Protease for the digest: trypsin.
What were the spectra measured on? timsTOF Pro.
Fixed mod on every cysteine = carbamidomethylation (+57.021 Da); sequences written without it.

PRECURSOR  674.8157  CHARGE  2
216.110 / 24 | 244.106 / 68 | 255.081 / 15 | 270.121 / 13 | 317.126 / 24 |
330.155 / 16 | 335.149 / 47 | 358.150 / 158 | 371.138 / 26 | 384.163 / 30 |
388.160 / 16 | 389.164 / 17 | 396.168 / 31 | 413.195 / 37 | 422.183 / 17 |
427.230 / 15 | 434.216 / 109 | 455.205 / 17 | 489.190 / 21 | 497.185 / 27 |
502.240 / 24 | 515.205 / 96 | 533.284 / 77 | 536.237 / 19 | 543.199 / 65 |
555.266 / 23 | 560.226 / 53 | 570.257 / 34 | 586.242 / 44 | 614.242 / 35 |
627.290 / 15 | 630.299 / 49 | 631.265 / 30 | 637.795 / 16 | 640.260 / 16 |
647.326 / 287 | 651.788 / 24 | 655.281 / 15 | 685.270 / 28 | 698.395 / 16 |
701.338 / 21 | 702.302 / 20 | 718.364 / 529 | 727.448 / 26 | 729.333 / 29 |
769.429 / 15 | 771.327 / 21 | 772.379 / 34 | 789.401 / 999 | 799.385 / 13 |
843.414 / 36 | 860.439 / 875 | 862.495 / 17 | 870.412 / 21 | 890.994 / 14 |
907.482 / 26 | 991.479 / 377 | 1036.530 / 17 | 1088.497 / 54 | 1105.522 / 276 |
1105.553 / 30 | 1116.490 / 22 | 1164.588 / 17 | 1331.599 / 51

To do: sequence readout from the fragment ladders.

The precursor at m/z 674.8157, charge 2+, has a neutral mass of 1347.617 Da.

y ladder, starting at 19.018 for water plus a proton, read from the C-terminus:
y2 335.149: +316.131 = a gap that could be C(+57.02) + R
y3 434.216: +99.067 = V
y4 533.284: +99.068 = V
y5 647.326: +114.042 = N
y6 718.364: +71.038 = A
y7 789.401: +71.037 = A
y8 860.439: +71.038 = A
y9 991.479: +131.040 = M
y10 1105.522: +114.043 = N
From the last y ion up to MH+: 243.10 = a gap that could be D + K, or D + Q, or E + N, or G + W

With a proton (1.007) as the starting point, the b ladder from the N-terminus reads:
b2 244.106: +243.099 = a gap that could be D + Q, or E + N, or G + W
b3 358.150: +114.044 = N
b4 489.190: +131.040 = M
b5 560.226: +71.036 = A
b6 631.265: +71.039 = A
b7 702.302: +71.037 = A

From these steps alone: (243.099 Da)NMAAANVV(316.131 Da).

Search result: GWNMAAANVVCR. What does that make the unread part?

- GW: calculated 243.101, observed 243.099
- C(cam)R: calculated 316.132, observed 316.131
The peptide's calculated mass is 1347.618 Da.

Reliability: 0.99
Explained peaks:
789.401  y7
860.439  y8
718.364  y6
991.479  y9
647.326  y5
1105.522  y10
358.150  b3
434.216  y3
533.284  y4
244.106  b2
543.199  b5-NH3
1088.497  y10-NH3
560.226  b5
630.299  y5-NH3
335.149  y2
843.414  y8-NH3
614.242  b6-NH3
772.379  y7-NH3
631.265  b6
685.270  b7-NH3
216.110  a2
317.126  internal-NMA
701.338  y6-NH3
489.190  b4
702.302  b7
637.795  y11-NH3++
330.155  a3